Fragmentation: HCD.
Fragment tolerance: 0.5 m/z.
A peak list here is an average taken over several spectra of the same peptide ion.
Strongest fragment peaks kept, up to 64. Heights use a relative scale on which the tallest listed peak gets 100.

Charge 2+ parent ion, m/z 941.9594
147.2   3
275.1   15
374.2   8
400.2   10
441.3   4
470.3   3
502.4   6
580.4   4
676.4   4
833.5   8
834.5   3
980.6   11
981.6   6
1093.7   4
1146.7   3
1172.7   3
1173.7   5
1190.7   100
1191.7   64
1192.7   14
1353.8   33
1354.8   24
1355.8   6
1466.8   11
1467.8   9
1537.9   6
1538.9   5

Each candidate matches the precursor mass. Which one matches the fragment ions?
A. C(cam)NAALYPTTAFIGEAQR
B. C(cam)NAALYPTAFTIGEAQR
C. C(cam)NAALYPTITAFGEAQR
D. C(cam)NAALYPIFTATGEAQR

Choice D, C(cam)NAALYPIFTATGEAQR. Matched b and y ions stand at 7 for A, 7 for B, 7 for C and 9 for D.

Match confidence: very high, 99%
Fragment matches:
* 275.1 = b2
* 374.2 = y3
* 400.2 = b4-NH3
* 502.4 = a5
* 676.4 = b6-NH3
* 833.5 = y8
* 834.5 = y8+i
* 980.6 = y9
* 981.6 = y9+i
* 1093.7 = y10
* 1172.7 = y11-H2O
* 1173.7 = y11-NH3
* 1190.7 = y11
* 1191.7 = y11+i
* 1353.8 = y12
* 1354.8 = y12+i
* 1466.8 = y13
* 1467.8 = y13+i
* 1537.9 = y14
* 1538.9 = y14+i